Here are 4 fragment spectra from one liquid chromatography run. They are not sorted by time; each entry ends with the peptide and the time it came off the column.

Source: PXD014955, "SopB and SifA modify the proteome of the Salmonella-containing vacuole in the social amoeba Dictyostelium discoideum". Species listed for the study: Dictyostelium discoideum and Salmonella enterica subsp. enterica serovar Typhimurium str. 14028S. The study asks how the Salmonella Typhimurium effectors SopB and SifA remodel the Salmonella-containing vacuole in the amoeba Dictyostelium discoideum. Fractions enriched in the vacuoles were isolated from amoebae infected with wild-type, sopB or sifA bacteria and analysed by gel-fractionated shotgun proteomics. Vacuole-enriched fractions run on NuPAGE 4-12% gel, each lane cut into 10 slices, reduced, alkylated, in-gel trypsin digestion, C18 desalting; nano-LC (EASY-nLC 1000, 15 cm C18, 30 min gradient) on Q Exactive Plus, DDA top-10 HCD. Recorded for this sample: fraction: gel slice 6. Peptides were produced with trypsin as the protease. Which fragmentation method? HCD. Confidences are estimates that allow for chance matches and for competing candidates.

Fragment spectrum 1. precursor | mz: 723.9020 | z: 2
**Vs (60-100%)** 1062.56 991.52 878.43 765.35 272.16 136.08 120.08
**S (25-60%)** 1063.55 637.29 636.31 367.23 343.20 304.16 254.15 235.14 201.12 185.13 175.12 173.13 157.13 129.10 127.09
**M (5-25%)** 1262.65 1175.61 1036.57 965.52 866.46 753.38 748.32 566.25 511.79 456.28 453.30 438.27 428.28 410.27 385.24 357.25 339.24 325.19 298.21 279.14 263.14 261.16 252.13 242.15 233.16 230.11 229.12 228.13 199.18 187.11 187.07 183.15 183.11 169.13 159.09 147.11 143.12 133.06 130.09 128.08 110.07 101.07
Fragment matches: y1+ at 175.12 | y2+ at 304.16 | y4+ at 566.25 | y5+ at 637.29 | y6+ at 765.35 | y7+ at 878.43 | y8+ at 991.52 | y9+ at 1062.56 | b2+ at 185.13 | b3+ at 272.16 | b4+ at 385.24 | b5+ at 456.28 | y6-NH3+ at 748.32 | b3-H2O+ at 254.15 | b4-H2O+ at 367.23 | b5-H2O+ at 438.27 | a2+ at 157.13 | a4+ at 357.25 | a5+ at 428.28 | internal SL-CO at 173.13 | internal SL-H2O at 183.11 | internal SL at 201.12 | internal IQ at 242.15 | internal LAL at 298.21 | internal ASLA at 343.20 | imm(Q) at 101.07 | imm(F) at 120.08
Best candidate: LASLALIQAFN(+0.98)ER
Confidence: firm, 98%
Elution time: 19.7 minutes

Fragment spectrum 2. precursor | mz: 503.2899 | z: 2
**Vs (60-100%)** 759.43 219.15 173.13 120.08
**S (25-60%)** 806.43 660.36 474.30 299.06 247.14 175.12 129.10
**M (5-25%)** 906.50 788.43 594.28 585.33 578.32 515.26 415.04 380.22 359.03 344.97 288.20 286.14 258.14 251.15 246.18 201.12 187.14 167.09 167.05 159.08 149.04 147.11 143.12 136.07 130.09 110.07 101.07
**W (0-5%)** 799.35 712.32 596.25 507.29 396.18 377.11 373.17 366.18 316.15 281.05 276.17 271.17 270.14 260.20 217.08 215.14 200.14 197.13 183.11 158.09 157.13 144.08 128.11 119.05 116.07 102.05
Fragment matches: y1+ at 175.12 | y2+ at 288.20 | y4+ at 474.30 | y5+ at 660.36 | y6+ at 759.43 | y6++ at 380.22 | y7+ at 906.50 | b2+ at 247.14 | y1-NH3+ at 158.09 | y2-NH3+ at 271.17 | a2+ at 219.15 | internal VE(+57.02)-CO at 258.14 | internal VE(+57.02) at 286.14 | internal VE(+57.02)S at 373.17 | imm(F) at 120.08
Best candidate: VFVE(+57.02)SVLR
Confidence: good, 90%
Elution time: 12.2 minutes

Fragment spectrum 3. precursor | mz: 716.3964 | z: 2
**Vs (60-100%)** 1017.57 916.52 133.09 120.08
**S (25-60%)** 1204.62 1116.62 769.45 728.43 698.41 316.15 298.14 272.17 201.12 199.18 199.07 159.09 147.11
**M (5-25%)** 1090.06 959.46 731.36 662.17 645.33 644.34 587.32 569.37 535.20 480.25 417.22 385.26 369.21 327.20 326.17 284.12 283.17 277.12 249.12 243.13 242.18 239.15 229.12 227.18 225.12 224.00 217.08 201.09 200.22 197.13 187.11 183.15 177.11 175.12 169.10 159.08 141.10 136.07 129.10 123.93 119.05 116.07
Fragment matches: y1+ at 175.12 | y2+ at 272.17 | y3+ at 385.26 | y5+ at 569.37 | y6+ at 698.41 | y7+ at 769.45 | y8+ at 916.52 | y9+ at 1017.57 | y10+ at 1116.62 | b2+ at 217.08 | b3+ at 316.15 | b2-H2O+ at 199.07 | b3-H2O+ at 298.14 | b6-H2O+ at 645.33 | internal SV-H2O at 169.10 | internal SV at 187.11 | internal LL-CO at 199.18 | internal AQ(+0.98) at 201.09 | internal VT at 201.12 | internal LL at 227.18 | internal TF at 249.12 | imm(F) at 120.08
Best candidate: ESVVTFAQ(+0.98)ALLPR
Confidence: firm, 99%
Elution time: 22.6 minutes

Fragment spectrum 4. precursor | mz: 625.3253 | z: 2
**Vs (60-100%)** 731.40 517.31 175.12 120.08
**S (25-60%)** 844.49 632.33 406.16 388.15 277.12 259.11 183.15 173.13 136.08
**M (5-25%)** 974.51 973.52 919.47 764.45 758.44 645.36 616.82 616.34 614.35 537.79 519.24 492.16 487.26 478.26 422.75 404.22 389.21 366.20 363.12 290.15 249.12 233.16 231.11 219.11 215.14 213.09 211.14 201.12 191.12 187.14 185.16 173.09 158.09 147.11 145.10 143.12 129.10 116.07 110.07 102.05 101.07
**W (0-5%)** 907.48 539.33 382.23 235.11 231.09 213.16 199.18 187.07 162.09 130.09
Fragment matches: y1+ at 175.12 | y2+ at 290.15 | y3+ at 389.21 | y4+ at 517.31 | y5+ at 632.33 | y6+ at 731.40 | y6++ at 366.20 | y7+ at 844.49 | y7++ at 422.75 | y8+ at 973.52 | y8++ at 487.26 | y9++ at 537.79 | b2+ at 277.12 | b3+ at 406.16 | b4+ at 519.24 | y1-NH3+ at 158.09 | y8-H2O++ at 478.26 | b2-H2O+ at 259.11 | b3-H2O+ at 388.15 | a2+ at 249.12 | internal IV-CO at 185.16 | internal TE-H2O at 213.09 | internal IV at 213.16 | internal TE at 231.09 | imm(E) at 102.05 | imm(F) at 120.08
Best candidate: (+27.99)-FTEIVDKVDR
Confidence: good, 85%
Also possible: anything else (speculative, 15%)
Elution time: 16.7 minutes